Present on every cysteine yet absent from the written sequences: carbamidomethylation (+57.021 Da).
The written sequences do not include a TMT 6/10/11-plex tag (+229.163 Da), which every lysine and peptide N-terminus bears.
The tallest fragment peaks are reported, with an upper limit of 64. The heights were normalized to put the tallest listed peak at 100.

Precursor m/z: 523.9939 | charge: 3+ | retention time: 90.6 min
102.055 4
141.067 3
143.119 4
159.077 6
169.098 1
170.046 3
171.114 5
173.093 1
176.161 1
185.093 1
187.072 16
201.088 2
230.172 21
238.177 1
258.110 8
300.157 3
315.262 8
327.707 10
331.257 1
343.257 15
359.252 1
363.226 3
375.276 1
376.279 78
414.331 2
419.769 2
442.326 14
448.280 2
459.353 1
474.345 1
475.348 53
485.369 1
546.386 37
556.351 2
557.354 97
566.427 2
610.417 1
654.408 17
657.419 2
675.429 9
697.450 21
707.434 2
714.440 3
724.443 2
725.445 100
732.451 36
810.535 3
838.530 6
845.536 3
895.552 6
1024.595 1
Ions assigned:
- y1, 376.279
- y2, 475.348
- y2^2, 238.177
- y3, 546.386
- y4, 675.429
- y5, 732.451
- y6, 845.536
- b1, 343.257
- b2, 442.326
- b3, 557.354
- b4, 654.408
- b5, 725.445
- b6, 838.530
- b7, 895.552
- b8, 1024.595
- y1-NH3, 359.252
- y4-H2O, 657.419
- y5-H2O, 714.440
- b5-H2O, 707.434
- a1, 315.262
- a2, 414.331
- a5, 697.450
- a6, 810.535
- internal-IG-CO, 143.119
- internal-GE-CO, 159.077
- internal-PA, 169.098
- internal-IG, 171.114
- internal-EA-CO, 173.093
- internal-GE, 187.072
- internal-EA, 201.088
- internal-GEA, 258.110
- internal-IGE, 300.157
- immonium E, 102.055
- intact tag, 230.172
Potential peptides: {"IVDPAIGEAVK": "firm, 99%"}
Modified residues: only the fixed ones; Monoisotopic mass: 1568.9543 Da; Error: +3.5 ppm; Share of listed intensity explained: 94%; Cleavages seen: 10 of 10; Protein: Band 7 protein (Dhaf_0815, B8FWZ2); Location: 127-137; Precursor neutral mass: 1568.960 Da

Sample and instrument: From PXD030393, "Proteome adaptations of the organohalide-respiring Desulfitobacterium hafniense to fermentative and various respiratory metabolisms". Species: Desulfitobacterium hafniense DCB-2. Experimental condition: strain: DCB-2; material: cells; extract: OFF-Gel peptide fraction; fraction: 01. Enzymatic digestion was performed using trypsin. Acquisition: HCD on Orbitrap Fusion Lumos.